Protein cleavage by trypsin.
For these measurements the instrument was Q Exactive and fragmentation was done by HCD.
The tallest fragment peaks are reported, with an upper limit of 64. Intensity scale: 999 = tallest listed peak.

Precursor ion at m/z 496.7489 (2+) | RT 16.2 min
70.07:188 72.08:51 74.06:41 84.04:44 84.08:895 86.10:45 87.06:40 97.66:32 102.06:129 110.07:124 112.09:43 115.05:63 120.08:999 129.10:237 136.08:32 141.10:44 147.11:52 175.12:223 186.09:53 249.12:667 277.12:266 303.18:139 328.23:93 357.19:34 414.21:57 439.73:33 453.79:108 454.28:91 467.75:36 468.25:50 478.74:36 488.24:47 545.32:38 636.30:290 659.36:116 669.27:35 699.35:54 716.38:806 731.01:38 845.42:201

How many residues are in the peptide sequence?
7 amino acid residues.

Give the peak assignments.
immonium F: 120.08
y(5): 716.38
a(2): 249.12
b(2): 277.12
y(1): 175.12
y(6): 845.42
y(2): 303.18
immonium E: 102.06
y(4): 659.36
y(6)-H2O 2+: 414.21
y(5)-NH3: 699.35
precursor-NH3 2+: 488.24
immonium E-H2O: 84.04
immonium R-NH3: 112.09
immonium N: 87.06
y(3): 545.32
int(NK(+114.04)): 357.19

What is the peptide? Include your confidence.
  FEGNK(+114.04)QR (confidence 0.99)

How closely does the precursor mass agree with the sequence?
The theoretical m/z is 496.7490, which gives an error of -0.3 ppm.

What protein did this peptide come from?
NTF2-related export protein 1 (Nxt1, Q9QZV9), residues 101 to 107.

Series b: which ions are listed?
b2.

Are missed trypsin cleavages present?
Count: 0.